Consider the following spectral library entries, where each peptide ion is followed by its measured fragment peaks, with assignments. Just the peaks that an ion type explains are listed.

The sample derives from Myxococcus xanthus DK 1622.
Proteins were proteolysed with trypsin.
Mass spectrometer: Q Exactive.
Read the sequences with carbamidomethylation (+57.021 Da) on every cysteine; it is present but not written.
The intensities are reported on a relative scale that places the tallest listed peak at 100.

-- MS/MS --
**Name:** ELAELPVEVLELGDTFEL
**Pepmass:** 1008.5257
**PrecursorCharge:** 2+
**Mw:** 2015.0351
169.134/11 = internal PV-CO
197.129/34 = internal PV
201.087/38 = internal AE
215.139/26 = a2
221.128/15 = internal TF-CO
225.124/14 = b2-H2O
243.134/100 = b2
249.123/27 = internal TF
256.093/12 = internal GDT-H2O
261.144/14 = y2
274.103/13 = internal GDT
277.118/38 = internal FE
296.161/19 = b3-H2O
314.171/44 = b3
326.171/37 = internal PVE
356.219/9 = internal LEL
378.166/14 = internal TFE
439.256/12 = internal ELPV
443.213/41 = b4
556.296/26 = b5
663.299/16 = y6-H2O
667.366/46 = internal PVEVLE
794.393/10 = y7
881.463/13 = b8
980.530/27 = b9
1093.618/9 = b10
1222.656/12 = b11
Probability correct: 0.99

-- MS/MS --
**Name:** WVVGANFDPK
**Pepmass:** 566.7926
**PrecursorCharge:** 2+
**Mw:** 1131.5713
84.081/22 = immonium K-NH3
120.081/14 = immonium F
129.102/30 = y1-H2O
130.086/15 = y1-NH3
147.113/23 = y1
159.092/39 = immonium W
226.155/12 = y2-H2O
244.165/79 = y2
258.160/100 = a2
286.155/30 = b2
748.362/19 = y7
847.430/36 = y8
946.495/7 = y9
Probability correct: 0.99

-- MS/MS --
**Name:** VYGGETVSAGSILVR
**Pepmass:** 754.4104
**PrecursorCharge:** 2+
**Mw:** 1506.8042
136.076/70 = immonium Y
159.076/4 = internal SA
175.119/23 = y1
187.071/5 = internal GE
201.124/3 = internal TV
235.144/64 = a2
244.093/13 = internal GGE
263.139/20 = b2
274.188/4 = y2
320.158/5 = b3
387.271/9 = y3
407.154/9 = internal YGGE
589.261/12 = b6-H2O
644.406/25 = y6
715.447/22 = y7
802.478/100 = y8
901.542/34 = y9
1002.593/38 = y10
1131.631/10 = y11
1188.646/13 = y12
1245.678/65 = y13
Probability correct: 0.99

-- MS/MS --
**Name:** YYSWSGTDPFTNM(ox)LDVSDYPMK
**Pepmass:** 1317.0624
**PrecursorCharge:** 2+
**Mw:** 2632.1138
201.105/13 = internal PM-CO
229.101/13 = internal PM
246.124/17 = internal SW-CO
274.119/27 = internal SW
278.154/15 = y2
299.139/50 = a2
327.133/42 = b2
375.206/100 = y3
396.154/23 = b3-H2O
414.166/42 = b3
538.268/50 = y4
582.234/13 = b4-H2O
653.293/13 = y5
740.332/45 = y6
837.382/20 = y14++
839.394/38 = y7
954.417/29 = y8
960.367/7 = b8
1067.512/25 = y9
1214.545/12 = y10
1264.589/12 = y11-CH4SO
1328.588/17 = y11
1429.645/25 = y12
1609.762/58 = y14-CH4SO
1673.759/72 = y14
1788.786/13 = y15
1882.851/12 = y17-CH4SO
1946.848/7 = y17
Probability correct: 0.99

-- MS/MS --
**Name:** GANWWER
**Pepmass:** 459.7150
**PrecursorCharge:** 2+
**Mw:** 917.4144
84.045/9 = immonium E-H2O
87.056/77 = immonium N
101.072/100 = a2
129.066/63 = b2
158.093/9 = y1-NH3
159.092/24 = immonium W
175.119/76 = y1
186.088/8 = internal AN
243.108/16 = b3
304.161/32 = y2
387.172/11 = y5-NH3++
451.201/14 = precursor-NH3++
490.242/69 = y3
676.323/48 = y4
773.334/21 = y5-NH3
790.365/22 = y5
Probability correct: 0.99